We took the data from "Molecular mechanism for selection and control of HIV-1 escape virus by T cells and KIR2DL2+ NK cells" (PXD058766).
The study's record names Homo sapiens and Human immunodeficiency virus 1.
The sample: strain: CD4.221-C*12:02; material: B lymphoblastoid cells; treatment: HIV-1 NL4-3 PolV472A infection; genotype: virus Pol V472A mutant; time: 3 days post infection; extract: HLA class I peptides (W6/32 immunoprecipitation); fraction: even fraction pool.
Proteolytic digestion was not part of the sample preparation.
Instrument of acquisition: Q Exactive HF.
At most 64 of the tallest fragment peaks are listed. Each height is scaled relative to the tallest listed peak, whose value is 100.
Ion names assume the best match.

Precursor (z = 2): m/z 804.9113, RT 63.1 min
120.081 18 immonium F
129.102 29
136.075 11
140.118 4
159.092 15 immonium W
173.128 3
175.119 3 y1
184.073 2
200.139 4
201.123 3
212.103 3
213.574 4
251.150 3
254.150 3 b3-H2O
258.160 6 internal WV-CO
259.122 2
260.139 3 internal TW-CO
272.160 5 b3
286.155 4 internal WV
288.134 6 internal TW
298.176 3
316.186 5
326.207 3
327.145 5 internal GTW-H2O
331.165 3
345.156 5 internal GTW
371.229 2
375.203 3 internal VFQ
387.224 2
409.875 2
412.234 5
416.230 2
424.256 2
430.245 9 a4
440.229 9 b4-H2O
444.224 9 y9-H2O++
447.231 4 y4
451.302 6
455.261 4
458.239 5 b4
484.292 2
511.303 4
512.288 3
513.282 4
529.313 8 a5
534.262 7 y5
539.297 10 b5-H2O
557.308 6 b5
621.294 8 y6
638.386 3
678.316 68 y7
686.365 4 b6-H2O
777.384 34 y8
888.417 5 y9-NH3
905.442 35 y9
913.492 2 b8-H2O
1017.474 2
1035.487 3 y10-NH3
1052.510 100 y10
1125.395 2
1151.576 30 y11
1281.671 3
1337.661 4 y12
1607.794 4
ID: LGTWVFQVGSSGSQR
P(correct): 99%
Runners-up: none in contention
Elemental formula: C71H109N21O22
Monoisotopic mass: 1607.8056 Da
Precursor error: +1.5 ppm
Bonds covered: 10 of 14
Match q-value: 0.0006
Precursor neutral mass: 1607.808 Da
Order not fixed by the main ion series: L1-T3, G12-Q14